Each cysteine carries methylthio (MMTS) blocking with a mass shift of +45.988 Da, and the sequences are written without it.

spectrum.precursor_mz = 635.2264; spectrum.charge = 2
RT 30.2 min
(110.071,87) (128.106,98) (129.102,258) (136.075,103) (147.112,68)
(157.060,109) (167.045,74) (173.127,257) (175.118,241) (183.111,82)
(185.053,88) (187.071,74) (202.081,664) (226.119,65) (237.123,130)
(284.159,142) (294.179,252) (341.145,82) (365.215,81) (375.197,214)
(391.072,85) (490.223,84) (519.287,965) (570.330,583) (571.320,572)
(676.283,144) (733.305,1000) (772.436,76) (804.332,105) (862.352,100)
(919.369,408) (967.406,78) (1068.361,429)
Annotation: y1 +R = 175.118, y3 +AE = 375.197, y4 +D = 490.223, y6 +GE = 676.283, y7 +G = 733.305, y8 +E = 862.352, y9 +G = 919.369, y10 +C = 1068.361, b2 +SN = 202.081, b2-NH3 = 185.053, b4-NH3 = 391.072, internal GE = 187.071
Best hit: SNCGEGGEDAER (confident)
PTMs: only the fixed ones; Formula: C45H72N16O23S2; Error: -1.2 ppm; Explained intensity: 45%; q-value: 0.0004; Source protein: Glutamate synthase [NADH] (GLT1, Q12680); Protein positions: 965-976; Protein's organism: Saccharomyces cerevisiae; Order not fixed by the main ion series: S1-N2, G7-E8, A10-E11

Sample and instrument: Organism: Saccharomyces cerevisiae. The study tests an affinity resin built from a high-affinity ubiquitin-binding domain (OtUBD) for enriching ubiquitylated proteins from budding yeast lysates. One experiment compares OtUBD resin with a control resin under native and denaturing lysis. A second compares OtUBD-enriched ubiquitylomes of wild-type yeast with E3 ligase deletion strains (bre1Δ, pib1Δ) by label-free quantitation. Sample conditions: material: whole cell lysate, affinity pulldown eluate; medium: YPD; time: mid-exponential phase. The protein sample was treated with trypsin for digestion. Data were collected on Q Exactive.